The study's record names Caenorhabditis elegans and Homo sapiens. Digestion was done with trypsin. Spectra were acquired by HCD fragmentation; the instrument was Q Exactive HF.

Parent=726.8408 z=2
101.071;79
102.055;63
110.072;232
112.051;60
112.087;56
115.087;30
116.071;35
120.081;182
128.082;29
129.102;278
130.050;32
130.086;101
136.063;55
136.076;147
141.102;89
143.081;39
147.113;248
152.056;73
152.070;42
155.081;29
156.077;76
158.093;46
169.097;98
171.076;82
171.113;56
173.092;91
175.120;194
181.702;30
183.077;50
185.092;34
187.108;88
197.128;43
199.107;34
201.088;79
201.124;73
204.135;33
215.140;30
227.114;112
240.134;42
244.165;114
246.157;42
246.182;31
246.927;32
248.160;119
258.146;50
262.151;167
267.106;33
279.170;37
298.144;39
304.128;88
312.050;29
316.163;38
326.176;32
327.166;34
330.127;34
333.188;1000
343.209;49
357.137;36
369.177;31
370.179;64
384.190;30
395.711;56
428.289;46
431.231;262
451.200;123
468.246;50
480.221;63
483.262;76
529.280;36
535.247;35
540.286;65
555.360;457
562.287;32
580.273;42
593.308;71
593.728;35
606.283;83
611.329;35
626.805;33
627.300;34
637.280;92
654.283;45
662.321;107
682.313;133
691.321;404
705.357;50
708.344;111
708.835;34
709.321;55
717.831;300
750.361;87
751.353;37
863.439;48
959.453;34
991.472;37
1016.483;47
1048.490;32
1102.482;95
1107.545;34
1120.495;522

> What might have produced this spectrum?
EAEFDRVASDSRA
How sure: very high
Alternatives: none in contention

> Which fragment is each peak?
102.055 = a1, 112.087 = imm R-NH3, 120.081 = imm F, 173.092 = a2, 183.077 = b2-H2O, 201.088 = b2, 240.134 = int. VAS-H2O, 246.157 = y2, 258.146 = int. VAS, 316.163 = y3-NH3, 330.127 = b3, 333.188 = y3, 431.231 = y8^2+, 451.200 = b8-NH3^2+, 535.247 = y5, 562.287 = y10^2+, 606.283 = y6, 626.805 = y11^2+, 662.321 = y12^2+, 682.313 = b12^2+, 705.357 = y7, 717.831 = precursor-H2O^2+, 959.453 = y9-NH3, 1102.482 = b10-H2O, 1120.495 = b10